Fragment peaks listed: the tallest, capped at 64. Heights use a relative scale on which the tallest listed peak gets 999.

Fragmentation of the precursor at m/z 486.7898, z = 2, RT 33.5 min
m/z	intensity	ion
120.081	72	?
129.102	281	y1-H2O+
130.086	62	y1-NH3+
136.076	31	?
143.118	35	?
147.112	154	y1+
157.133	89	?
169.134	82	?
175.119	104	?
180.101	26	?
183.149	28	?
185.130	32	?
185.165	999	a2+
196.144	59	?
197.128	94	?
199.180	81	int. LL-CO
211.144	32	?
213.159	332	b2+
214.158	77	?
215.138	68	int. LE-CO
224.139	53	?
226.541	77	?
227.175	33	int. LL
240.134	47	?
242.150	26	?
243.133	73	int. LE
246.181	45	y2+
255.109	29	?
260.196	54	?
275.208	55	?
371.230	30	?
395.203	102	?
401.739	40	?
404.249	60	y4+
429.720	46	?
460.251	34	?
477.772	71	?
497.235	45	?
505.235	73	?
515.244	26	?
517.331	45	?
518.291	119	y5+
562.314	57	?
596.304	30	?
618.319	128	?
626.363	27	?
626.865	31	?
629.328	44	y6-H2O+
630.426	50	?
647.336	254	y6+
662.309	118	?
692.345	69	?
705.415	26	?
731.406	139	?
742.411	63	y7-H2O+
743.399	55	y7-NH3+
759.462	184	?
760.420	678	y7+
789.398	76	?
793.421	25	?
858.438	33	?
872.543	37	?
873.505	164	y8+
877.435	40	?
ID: VLLENGTVK
Confidence: confident, 99%
Mods: none; Molecular formula: C43H77N11O14; Calculated monoisotopic mass: 971.5651 Da; Share of listed intensity explained: 57%; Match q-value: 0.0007; Measured neutral mass: 971.565 Da; Residues whose order the peaks leave open: G6-T7

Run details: Source species: Fervidobacterium pennivorans DSM 9078. Proteins were digested with trypsin. Acquired on Orbitrap Exploris 480.